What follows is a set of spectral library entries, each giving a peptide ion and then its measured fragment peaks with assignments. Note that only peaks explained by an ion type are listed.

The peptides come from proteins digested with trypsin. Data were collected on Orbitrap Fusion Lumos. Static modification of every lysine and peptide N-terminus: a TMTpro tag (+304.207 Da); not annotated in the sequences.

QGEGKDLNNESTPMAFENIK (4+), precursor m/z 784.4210
451.32, 100% "y1" | 941.49, 47% "b12^2" | 932.49, 39% "b12-H2O^2" | 678.45, 34% "y3" | 612.35, 32% "b6^2" | 847.45, 30% "b10^2" | 668.89, 29% "b7^2" | 725.91, 27% "b8^2"
890.97, 26% "b11^2" | 564.40, 23% "y2" | 300.14, 18% "int PMA" | 807.49, 17% "y4" | 554.83, 13% "b5^2" | 881.96, 12% "b11-H2O^2" | 433.27, 12% "b1" | 954.56, 12% "y5"
229.10, 11% "int PM" | 1091.06, 11% "b15^2" | 619.33, 10% "b3" | 120.08, 9% "F immonium" | 1055.54, 8% "b14^2" | 1025.59, 7% "y6" | 790.46, 6% "y4-NH3" | 661.42, 6% "y3-NH3"
201.10, 6% "int PM-CO" | 627.35, 6% "y8^2" | 690.29, 6% "int PMAFEN" | 305.21, 5% "intact tag" | 244.09, 5% "int NE" | 576.25, 4% "int PMAFE" | 1253.68, 4% "y8" | 391.16, 4% "int FEN"
490.30, 4% "b2" | 277.12, 4% "int FE" | 1008.57, 4% "y6-NH3" | 447.21, 3% "int PMAF" | 226.08, 3% "int NE-H2O" | 249.12, 3% "int FE-CO" | 716.91, 3% "b8-H2O^2" | 774.42, 3% "b9-NH3^2"
348.16, 2% "int AFE" | 462.20, 2% "int AFEN" | 358.14, 2% "int NNE"
Confidence in the match: almost certain

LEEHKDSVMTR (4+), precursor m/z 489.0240
676.38, 100% "b3" | 110.07, 80% "H immonium" | 708.33, 75% "y6" | 593.31, 67% "y5" | 547.34, 60% "b2" | 570.82, 51% "y7^2" | 305.21, 44% "intact tag" | 454.26, 40% "b6^3"
175.12, 33% "y1" | 418.30, 30% "b1" | 407.22, 24% "b4^2" | 483.27, 23% "b7^3" | 639.35, 23% "y8^2" | 648.39, 13% "a3" | 506.28, 13% "y4" | 519.35, 12% "a2"
768.39, 9% "y10^2" | 249.10, 8% "int EH-H2O" | 390.30, 6% "a1" | 390.18, 6% "y3-NH3" | 259.14, 6% "y2-NH3" | 267.11, 6% "int EH"
Confidence in the match: almost certain

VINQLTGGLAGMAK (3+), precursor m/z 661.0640
759.47, 100% "b4" | 710.42, 94% "y4" | 522.36, 84% "y2" | 451.32, 56% "y1" | 781.45, 47% "y5" | 1087.64, 44% "b8" | 404.28, 42% "b1" | 517.37, 40% "b2"
872.55, 35% "b5" | 631.41, 32% "b3" | 653.40, 25% "y3" | 973.60, 11% "b6" | 216.10, 8% "int TGG" | 376.29, 7% "a1" | 228.13, 7% "int IN" | 1008.58, 7% "y8"
243.11, 7% "int NQ" | 1109.63, 6% "y9" | 305.21, 6% "intact tag" | 731.47, 6% "a4" | 1030.62, 5% "b7" | 329.18, 4% "int LTGG" | 356.19, 4% "int INQ" | 894.54, 4% "y6"
844.56, 4% "a5" | 242.15, 3% "int QL" | 855.52, 3% "b5-NH3" | 955.59, 3% "b6-H2O" | 1070.62, 3% "b8-NH3" | 1200.73, 3% "b9" | 692.41, 3% "y4-H2O" | 742.44, 3% "b4-NH3"
951.56, 2% "y7" | 260.11, 2% "int AGM" | 1012.61, 2% "b7-H2O" | 299.17, 2% "int GGLA"
Confidence in the match: almost certain